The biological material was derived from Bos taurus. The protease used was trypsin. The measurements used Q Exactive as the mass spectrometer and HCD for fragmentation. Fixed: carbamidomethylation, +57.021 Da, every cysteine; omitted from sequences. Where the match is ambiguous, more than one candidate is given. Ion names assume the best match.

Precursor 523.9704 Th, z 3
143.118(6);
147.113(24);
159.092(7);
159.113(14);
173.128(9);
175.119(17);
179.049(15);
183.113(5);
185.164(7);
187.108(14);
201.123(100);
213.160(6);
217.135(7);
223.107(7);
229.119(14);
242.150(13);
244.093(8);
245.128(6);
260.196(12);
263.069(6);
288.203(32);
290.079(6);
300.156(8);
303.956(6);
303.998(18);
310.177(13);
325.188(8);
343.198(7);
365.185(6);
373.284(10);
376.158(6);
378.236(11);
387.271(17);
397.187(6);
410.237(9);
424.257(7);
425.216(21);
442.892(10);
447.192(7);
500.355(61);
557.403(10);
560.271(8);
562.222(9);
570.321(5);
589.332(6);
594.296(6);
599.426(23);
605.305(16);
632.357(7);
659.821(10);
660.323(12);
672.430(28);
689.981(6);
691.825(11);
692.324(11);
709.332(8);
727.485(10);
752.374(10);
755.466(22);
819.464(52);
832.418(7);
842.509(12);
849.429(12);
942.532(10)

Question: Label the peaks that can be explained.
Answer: y1+ +R at 175.119; y2+ +L at 288.203; y3+ +V at 387.271; y4+ +L at 500.355; y5+ +V at 599.426; y6+ +Q at 727.485; y7+ +D at 842.509; b2+ +LQ at 242.150; b3+ +T at 343.198; b5+ +VQ at 570.321; b3-H2O+ at 325.188; b4-H2O+ at 424.257

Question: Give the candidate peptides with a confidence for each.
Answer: LQTVQSADQVLVLR - almost certain, 99%
Apparently also in the isolation window: DIM[+15.9949]DALILK, charge 2, m/z 524.29; its peaks: y1+ at 147.113; b2+ at 229.119; y2+ at 260.196; y3+ at 373.284; y5+ at 557.403; b5+ at 562.222; y6+ at 672.430; y7+ at 819.464